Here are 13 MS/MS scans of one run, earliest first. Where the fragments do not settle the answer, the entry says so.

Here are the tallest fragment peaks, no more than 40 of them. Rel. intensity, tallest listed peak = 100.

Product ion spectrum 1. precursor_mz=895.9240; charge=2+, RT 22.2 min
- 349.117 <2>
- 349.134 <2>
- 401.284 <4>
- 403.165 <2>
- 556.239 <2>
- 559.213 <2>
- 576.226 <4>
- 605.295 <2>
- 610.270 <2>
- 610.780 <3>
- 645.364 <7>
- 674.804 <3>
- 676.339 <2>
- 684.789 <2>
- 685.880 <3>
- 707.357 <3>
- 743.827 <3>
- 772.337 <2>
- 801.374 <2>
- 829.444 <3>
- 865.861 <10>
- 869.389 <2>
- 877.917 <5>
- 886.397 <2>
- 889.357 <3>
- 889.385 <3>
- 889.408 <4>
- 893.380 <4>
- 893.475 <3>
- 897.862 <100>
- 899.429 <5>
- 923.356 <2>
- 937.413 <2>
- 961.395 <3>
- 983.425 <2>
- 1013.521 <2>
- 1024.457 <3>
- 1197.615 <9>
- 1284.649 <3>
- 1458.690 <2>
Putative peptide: SASSSSSPSPSPSPSLSNK
Confidence: 90%
Other possibilities: none found
Intensity explained: 16% | Backbone bonds with an ion: 6 of 18
Assigned peaks:
576.226: b7-H2O
645.364: y6
829.444: y8
899.429: y9-NH3
1013.521: y10
1197.615: y12
1284.649: y13
1458.690: y15

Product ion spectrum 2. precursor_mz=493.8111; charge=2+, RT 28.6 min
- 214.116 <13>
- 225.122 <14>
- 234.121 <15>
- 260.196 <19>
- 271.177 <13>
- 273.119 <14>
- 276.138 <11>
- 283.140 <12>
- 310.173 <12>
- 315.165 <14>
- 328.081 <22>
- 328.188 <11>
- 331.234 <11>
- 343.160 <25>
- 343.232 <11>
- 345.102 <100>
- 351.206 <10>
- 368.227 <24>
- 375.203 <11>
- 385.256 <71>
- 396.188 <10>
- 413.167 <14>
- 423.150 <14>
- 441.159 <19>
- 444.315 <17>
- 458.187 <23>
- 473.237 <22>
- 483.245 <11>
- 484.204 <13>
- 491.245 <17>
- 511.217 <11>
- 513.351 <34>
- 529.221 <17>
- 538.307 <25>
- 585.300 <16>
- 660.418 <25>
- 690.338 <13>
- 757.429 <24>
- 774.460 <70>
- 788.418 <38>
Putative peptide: VLNFKPLR
Confidence: 99%
Other possibilities: none found
Intensity explained: 33% | Backbone bonds with an ion: 4 of 7
Assigned peaks:
271.177: y2-NH3
310.173: b3-NH3
368.227: y3-NH3
375.203: LNF internal
385.256: y3
513.351: y4
660.418: y5
757.429: y6-NH3
774.460: y6

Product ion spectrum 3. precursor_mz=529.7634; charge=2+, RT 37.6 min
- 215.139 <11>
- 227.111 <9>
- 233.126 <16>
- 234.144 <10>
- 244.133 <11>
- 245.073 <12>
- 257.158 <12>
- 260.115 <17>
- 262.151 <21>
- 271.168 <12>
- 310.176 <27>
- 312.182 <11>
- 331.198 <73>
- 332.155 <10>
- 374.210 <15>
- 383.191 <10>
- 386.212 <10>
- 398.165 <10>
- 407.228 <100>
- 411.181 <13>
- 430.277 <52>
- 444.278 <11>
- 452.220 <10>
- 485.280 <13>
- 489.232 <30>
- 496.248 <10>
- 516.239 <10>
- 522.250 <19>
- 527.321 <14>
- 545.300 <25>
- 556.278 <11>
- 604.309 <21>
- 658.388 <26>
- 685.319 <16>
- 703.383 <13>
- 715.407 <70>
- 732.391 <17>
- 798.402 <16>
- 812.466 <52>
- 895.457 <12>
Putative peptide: YPLYDPYK
Confidence: 99%
Other possibilities: none found
Intensity explained: 29% | Backbone bonds with an ion: 6 of 7
Assigned peaks:
233.126: a2
310.176: y2
374.210: b3
407.228: y3
489.232: PLYD internal
522.250: y4
685.319: y5
798.402: y6
895.457: y7

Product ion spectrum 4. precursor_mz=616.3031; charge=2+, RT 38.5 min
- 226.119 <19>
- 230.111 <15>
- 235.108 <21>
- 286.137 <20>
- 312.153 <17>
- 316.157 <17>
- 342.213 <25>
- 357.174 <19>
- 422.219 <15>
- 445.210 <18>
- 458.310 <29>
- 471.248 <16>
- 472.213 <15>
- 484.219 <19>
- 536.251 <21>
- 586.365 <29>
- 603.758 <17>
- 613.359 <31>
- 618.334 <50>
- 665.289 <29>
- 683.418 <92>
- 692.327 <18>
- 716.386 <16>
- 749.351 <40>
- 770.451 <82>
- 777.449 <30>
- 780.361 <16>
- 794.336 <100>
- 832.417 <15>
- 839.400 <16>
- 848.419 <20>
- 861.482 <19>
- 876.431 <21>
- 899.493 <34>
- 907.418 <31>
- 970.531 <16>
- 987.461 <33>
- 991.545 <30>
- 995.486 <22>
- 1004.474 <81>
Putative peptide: NIPIEEMTER
Confidence: 95%
Other possibilities: none found
Intensity explained: 24% | Backbone bonds with an ion: 5 of 9 | Protein's organism: Arabidopsis thaliana
Assigned peaks:
445.210: y7-H2O(2+)
536.251: y4
665.289: y5
794.336: y6
907.418: y7
1004.474: y8
Probably mixed in: YKEAAELAAESPQGILR, 3+, precursor 615.99. Ions: y4 458.310, y5 586.365, y6 683.418, b6 692.327, y7 770.451, y8 899.493, y9 970.531

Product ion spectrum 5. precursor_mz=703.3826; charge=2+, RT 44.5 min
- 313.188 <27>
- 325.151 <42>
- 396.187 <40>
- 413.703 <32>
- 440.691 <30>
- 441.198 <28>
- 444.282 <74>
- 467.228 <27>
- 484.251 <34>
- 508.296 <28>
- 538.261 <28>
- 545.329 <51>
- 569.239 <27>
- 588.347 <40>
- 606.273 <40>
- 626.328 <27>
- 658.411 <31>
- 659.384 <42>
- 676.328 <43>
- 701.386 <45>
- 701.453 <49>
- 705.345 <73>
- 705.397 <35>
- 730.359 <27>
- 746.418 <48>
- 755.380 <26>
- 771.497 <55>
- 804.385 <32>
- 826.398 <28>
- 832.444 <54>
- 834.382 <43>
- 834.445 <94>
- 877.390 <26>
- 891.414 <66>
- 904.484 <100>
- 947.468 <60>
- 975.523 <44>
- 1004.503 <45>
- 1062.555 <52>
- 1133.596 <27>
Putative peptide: TGM(ox)ESLLITPISK
Confidence: 90%
Other possibilities: none found
Intensity explained: 12% | Backbone bonds with an ion: 4 of 12
Assigned peaks:
444.282: y4
545.329: y5
658.411: y6
771.497: y7
Probably mixed in: AAANTYC(cam)QLLLSQSDNNVK, 3+, precursor 704.01. Ions: y6 676.328, y7 804.385, y8 891.414, y9 1004.503

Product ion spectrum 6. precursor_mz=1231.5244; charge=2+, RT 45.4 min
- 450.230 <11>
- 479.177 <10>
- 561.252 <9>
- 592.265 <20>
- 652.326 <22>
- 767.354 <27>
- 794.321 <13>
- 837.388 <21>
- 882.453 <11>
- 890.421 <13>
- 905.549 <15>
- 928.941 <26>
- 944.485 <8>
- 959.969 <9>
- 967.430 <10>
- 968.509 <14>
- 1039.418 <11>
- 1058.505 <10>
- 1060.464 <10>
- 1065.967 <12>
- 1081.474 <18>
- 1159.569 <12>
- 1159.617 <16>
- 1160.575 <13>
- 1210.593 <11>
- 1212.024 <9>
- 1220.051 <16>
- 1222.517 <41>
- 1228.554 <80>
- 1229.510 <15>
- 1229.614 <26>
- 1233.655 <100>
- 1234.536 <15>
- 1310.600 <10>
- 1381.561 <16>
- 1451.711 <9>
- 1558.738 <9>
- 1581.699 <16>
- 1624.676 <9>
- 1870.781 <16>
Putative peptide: DSEFLSDSGTNDINEADTTSTSR
Confidence: 99%
Other possibilities: none found
Intensity explained: 34% | Backbone bonds with an ion: 12 of 22
Assigned peaks:
450.230: y4
479.177: b4
592.265: b5
652.326: y6
767.354: y7
794.321: b7
967.430: y9
1039.418: b10
1065.967: y20(2+)
1081.474: y10
1222.517: parent-H2O(2+)
1381.561: b13
1581.699: y15
1624.676: b15
1870.781: y18

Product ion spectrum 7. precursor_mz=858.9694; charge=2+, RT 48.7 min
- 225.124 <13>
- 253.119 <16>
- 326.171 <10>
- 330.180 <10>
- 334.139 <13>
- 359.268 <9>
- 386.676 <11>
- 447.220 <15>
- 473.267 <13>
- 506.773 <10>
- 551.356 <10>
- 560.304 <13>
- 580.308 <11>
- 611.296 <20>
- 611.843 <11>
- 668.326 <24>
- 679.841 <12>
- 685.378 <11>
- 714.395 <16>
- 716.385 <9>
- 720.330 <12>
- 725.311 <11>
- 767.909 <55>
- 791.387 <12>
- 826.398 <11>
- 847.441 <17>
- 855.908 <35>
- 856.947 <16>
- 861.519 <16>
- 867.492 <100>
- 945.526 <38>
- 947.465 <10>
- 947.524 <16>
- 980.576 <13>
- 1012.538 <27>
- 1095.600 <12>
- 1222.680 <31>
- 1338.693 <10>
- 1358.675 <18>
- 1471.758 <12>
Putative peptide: LFSFPLHSSQVDIVK
Confidence: 90%
Other possibilities: none found
Intensity explained: 21% | Backbone bonds with an ion: 5 of 14
Assigned peaks:
330.180: b3-H2O
359.268: y3
506.773: y9(2+)
611.843: y11(2+)
679.841: b12(2+)
685.378: y12(2+)
1012.538: y9
1222.680: y11
1358.675: b12
1471.758: b13

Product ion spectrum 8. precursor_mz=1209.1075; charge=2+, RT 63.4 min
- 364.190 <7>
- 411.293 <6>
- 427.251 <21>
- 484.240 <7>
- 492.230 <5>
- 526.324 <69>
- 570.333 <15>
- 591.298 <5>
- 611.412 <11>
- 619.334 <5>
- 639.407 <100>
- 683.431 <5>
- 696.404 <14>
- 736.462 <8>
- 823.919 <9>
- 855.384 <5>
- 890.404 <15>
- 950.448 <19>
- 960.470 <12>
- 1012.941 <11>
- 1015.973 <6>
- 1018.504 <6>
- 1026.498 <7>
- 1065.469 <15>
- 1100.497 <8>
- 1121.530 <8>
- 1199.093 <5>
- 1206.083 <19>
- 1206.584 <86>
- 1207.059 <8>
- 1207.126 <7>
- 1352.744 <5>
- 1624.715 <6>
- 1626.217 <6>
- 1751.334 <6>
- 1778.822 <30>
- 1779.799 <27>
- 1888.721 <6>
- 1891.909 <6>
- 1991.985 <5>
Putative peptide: DVLVVIPTSSNQVDPDFVESEK
Confidence: 90%
Other possibilities: none found
Intensity explained: 47% | Backbone bonds with an ion: 8 of 21
Assigned peaks:
427.251: b4
492.230: y4
526.324: b5
591.298: y5
611.412: a6
639.407: b6
736.462: b7
950.448: y8
1065.469: y9
1352.744: b13
1778.822: y16
1891.909: y17

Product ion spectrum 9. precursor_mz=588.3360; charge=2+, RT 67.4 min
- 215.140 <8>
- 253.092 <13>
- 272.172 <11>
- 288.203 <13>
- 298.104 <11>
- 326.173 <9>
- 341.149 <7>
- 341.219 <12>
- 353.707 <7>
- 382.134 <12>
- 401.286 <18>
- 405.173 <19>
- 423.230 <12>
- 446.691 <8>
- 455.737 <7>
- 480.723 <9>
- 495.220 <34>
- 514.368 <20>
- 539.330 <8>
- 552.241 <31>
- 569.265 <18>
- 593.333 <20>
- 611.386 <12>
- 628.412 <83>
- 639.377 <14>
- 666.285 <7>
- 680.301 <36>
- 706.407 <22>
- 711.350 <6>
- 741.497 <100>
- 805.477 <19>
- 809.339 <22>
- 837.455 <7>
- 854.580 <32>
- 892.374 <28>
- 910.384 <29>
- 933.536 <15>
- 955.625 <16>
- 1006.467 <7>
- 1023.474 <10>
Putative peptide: none found
A peptide near this m/z would explain some peaks: HDELGQETLLNLLLR, 3+, precursor 588.66. Ions: b2 253.092, y2 288.203, b3 382.134, y3 401.286, b4 495.220, y4 514.368, b5 552.241, y5 628.412, b6 680.301, y6 741.497, b7 809.339, y7 854.580, b8 910.384, y8 955.625, b9 1023.474

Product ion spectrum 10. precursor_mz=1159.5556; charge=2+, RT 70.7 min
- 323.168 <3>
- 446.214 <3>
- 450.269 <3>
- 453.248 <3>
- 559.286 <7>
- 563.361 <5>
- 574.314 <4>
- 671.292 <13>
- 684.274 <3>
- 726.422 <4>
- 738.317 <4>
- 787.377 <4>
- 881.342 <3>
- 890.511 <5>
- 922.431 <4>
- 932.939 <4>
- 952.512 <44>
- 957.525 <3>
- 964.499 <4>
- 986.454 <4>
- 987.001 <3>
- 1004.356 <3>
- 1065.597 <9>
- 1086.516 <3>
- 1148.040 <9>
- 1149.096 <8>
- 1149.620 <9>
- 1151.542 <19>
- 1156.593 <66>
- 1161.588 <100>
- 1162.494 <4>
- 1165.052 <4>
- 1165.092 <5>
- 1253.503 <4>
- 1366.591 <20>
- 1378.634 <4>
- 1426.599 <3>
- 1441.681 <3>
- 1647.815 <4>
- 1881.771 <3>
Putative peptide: VFIM(ox)DNC(cam)EDIIPEYLGFVK
Confidence: 90%
Other possibilities: none found
Intensity explained: 22% | Backbone bonds with an ion: 5 of 18
Assigned peaks:
450.269: y4
563.361: y5
726.422: y6
952.512: y8
1065.597: y9
1253.503: b10
1366.591: b11

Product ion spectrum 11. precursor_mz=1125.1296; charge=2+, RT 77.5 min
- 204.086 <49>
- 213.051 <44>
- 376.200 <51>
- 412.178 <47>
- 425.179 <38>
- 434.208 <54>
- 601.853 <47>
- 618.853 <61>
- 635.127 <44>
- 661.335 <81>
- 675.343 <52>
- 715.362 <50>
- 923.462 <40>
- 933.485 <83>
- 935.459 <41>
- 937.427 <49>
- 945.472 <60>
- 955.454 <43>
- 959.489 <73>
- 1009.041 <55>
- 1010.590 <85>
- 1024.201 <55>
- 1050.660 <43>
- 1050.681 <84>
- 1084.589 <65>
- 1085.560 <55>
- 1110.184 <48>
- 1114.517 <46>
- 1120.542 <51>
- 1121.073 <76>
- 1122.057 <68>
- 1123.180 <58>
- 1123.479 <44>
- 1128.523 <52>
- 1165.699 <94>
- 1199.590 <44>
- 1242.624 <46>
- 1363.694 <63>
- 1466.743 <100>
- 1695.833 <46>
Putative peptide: ETPLSFGGPVVDPGIPLLALTR
Confidence: 60%
Other possibilities: none found
Assigned peaks:
675.343: b6
1050.660: y10
1084.589: b11
1165.699: y11
1199.590: b12
1466.743: b15

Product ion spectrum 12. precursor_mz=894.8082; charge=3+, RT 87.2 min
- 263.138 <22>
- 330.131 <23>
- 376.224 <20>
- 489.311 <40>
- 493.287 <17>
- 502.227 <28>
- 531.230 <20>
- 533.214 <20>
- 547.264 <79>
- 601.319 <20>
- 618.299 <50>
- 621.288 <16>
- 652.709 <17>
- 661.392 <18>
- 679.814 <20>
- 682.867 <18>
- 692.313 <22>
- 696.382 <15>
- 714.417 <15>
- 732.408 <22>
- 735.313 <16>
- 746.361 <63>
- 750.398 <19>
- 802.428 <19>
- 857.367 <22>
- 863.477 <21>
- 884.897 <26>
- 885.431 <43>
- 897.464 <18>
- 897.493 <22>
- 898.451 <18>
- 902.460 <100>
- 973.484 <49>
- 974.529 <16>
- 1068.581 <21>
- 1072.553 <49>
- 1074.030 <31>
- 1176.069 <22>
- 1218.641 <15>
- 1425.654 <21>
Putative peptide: VYLLPEFQFVQVFVAGVQAPSMGR
Confidence: 90%
Other possibilities: none found
Intensity explained: 50% | Backbone bonds with an ion: 9 of 23
Assigned peaks:
263.138: b2
376.224: b3
489.311: b4
502.227: PEFQ internal
547.264: y5
618.299: y6
746.361: y7
885.431: y9-NH3
902.460: y9
973.484: y10
1072.553: y11
1218.641: b10-H2O

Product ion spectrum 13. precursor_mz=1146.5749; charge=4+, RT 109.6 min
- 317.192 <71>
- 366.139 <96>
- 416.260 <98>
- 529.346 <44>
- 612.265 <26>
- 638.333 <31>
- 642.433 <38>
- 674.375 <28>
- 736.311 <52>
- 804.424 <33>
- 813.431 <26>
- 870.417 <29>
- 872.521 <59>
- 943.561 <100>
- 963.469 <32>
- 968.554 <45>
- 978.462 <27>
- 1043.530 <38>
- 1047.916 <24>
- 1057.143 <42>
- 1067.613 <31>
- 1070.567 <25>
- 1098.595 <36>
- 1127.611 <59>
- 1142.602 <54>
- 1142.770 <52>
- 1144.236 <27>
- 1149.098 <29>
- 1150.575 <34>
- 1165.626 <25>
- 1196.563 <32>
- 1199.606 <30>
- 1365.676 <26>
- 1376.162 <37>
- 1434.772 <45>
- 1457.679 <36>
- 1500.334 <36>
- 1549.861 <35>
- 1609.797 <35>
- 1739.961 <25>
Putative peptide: no confident match

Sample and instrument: Biological source: Arabidopsis thaliana. The study asks how the kinetochore protein KNL2 is degraded in Arabidopsis and tests the role of the APC/C ubiquitin ligase. Tagged KNL2 was affinity-purified from Arabidopsis suspension cells, and the co-purified proteins were identified by gel-based LC-MS/MS to find interaction partners, including ubiquitin-pathway proteins. Conditions of this sample: extract: IgG bead affinity purification, in-gel tryptic digest. The peptides result from digestion with trypsin. These spectra were measured on maXis.